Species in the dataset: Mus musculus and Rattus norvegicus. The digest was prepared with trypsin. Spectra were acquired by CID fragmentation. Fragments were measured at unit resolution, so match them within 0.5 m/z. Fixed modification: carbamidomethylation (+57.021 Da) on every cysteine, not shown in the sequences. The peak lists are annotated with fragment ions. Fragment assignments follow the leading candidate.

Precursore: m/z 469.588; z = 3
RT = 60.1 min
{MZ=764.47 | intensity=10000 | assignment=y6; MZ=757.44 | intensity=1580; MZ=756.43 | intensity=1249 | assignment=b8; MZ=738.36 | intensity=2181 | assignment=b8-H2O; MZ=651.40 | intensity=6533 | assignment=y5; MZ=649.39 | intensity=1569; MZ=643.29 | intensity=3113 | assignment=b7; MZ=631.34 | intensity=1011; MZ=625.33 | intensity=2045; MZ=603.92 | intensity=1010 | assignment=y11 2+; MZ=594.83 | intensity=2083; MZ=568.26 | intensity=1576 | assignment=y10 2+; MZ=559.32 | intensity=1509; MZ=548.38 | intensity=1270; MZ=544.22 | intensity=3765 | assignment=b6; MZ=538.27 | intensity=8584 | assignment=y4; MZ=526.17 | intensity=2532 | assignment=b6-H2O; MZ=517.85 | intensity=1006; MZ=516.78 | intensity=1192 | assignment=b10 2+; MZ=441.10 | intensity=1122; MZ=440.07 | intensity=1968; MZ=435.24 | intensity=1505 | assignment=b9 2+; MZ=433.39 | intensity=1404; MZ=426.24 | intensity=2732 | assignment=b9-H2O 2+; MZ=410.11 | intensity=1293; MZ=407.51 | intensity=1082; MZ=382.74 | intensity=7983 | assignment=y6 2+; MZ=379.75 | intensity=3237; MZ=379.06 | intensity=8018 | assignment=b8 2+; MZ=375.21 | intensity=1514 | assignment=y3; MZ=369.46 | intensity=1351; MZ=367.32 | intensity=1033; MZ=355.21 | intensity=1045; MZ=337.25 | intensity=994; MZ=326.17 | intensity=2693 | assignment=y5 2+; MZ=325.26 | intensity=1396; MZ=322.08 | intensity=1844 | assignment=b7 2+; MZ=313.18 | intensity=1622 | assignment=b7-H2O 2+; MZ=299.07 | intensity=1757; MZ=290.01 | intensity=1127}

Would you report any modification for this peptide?
No modification to report.

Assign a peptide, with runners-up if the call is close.
  EAATNGVLLYLDK [0.99]

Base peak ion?
At m/z 764.47: y6, corresponding to the last 6 residues (LLYLDK), charge 1+.

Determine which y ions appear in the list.
y3, y4, y5, y6, y10 and y11.

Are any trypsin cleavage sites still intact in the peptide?
Zero missed sites.

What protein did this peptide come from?
Cerebellin-4 (Cbln4, Q8BME9, Mus musculus), residues 156 to 168 (other genes whose proteins hold it: 1).